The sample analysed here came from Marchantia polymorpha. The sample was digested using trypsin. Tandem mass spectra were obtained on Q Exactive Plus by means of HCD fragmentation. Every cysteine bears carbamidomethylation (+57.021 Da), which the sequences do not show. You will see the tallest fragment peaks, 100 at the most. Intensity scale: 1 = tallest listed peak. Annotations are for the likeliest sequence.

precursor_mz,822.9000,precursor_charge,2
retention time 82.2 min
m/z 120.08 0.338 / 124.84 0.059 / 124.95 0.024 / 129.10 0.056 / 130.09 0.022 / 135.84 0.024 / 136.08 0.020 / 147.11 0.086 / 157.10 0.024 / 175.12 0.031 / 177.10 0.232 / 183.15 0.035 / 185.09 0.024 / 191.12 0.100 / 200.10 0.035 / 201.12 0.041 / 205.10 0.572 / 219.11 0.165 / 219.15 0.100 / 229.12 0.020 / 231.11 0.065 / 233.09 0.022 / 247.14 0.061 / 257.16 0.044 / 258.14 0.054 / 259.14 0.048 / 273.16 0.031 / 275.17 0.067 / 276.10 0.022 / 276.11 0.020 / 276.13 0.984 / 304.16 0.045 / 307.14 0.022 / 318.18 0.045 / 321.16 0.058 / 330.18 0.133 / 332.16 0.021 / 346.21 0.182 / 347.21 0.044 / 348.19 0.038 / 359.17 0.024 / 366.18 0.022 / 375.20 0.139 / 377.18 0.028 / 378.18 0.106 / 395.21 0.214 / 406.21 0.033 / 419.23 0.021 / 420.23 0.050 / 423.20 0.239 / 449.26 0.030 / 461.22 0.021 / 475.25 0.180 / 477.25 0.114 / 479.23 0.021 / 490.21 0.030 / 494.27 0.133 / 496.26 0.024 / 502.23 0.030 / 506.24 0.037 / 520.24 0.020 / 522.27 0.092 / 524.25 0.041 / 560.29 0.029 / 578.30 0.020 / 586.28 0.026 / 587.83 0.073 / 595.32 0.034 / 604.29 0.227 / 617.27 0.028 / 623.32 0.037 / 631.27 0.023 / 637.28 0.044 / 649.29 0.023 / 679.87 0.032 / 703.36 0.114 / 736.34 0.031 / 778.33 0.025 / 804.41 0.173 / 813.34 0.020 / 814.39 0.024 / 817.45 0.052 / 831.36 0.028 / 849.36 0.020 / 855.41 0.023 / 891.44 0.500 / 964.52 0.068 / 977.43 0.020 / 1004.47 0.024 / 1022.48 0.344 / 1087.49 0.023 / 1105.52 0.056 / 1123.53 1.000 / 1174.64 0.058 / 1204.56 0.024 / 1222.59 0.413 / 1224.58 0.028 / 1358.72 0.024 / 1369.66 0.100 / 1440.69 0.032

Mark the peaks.
y1 at 147.11 | y2 at 275.17 | y3 at 346.21 | y4 at 475.25 | y5 at 604.29 | y6 at 703.36 | y7 at 804.41 | y8 at 891.44 | y9 at 1022.48 | y10 at 1123.53 | y11 at 1222.59 | y12 at 1369.66 | y13 at 1440.69 | b2 at 205.10 | b3 at 276.13 | b4 at 423.20 | b5 at 522.27 | b6 at 623.32 | y1-H2O at 129.10 | y1-NH3 at 130.09 | y2-H2O at 257.16 | y2-NH3 at 258.14 | y5-H2O at 586.28 | y9-H2O at 1004.47 | y10-H2O at 1105.52 | b7-H2O at 736.34 | a2 at 177.10 | a4 at 395.21 | a5 at 494.27 | a6 at 595.32 | precursor-NH3^2+ at 814.39 | int FA-CO at 191.12 | int AQ at 200.10 | int VT at 201.12 | int FA at 219.11 | int FV-CO at 219.15 | int VE at 229.12 | int TM at 233.09 | int FV at 247.14 | int AFV at 318.18 | int FVT-H2O at 330.18 | int VTM at 332.16 | int FVT at 348.19 | int FAF at 366.18 | int FVTM at 479.23 | imm. F at 120.08

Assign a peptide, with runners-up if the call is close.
{"GFAFVTMSTVEEAQK": "99%"}

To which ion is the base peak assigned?
m/z 1123.53 is labelled y10, which refers to the last 10 residues (TMSTVEEAQK), charge 1+.

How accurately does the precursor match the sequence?
The computed m/z is 822.9005; the error is therefore -0.6 ppm.